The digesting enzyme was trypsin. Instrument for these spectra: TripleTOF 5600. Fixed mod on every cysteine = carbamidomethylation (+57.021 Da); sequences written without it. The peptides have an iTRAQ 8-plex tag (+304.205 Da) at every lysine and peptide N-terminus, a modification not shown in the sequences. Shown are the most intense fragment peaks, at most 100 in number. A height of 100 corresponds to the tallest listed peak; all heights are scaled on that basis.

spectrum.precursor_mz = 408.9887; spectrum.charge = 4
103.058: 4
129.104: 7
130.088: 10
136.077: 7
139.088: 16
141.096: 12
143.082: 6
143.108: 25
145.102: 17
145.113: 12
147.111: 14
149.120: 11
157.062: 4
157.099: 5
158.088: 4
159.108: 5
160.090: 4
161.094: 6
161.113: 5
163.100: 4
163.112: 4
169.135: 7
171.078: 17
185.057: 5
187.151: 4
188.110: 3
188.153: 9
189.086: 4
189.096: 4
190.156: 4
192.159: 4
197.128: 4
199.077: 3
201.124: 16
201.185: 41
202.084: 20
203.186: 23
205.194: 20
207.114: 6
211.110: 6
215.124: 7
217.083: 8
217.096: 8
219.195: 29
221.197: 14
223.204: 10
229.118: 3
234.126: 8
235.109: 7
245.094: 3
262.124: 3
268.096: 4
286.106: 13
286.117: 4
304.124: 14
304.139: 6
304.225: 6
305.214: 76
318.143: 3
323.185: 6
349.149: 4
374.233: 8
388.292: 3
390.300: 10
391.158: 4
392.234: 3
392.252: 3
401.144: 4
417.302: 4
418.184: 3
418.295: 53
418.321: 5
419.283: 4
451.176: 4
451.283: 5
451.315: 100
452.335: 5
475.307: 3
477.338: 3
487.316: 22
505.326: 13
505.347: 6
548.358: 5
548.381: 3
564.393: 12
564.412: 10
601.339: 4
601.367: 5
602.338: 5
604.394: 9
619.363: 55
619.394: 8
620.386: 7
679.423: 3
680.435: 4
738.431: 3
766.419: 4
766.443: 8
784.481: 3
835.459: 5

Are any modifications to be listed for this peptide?
No modification to report.

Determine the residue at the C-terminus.
Lysine (K)

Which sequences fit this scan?
  ISNFSTDIK, 0.99

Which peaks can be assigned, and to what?
451.315,y1
619.363,b3
418.295,b1
487.316,b2-H2O
505.326,b2
564.393,y2
390.300,a1
766.443,b4
601.367,b3-H2O
602.338,b3-NH3
835.459,b5-H2O
451.176,internal FSTD
349.149,internal SNF
477.338,a2
679.423,y3

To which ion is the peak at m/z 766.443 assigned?
The ion at m/z 766.443 is b4, corresponding to the first 4 residues (ISNF), charge 1+.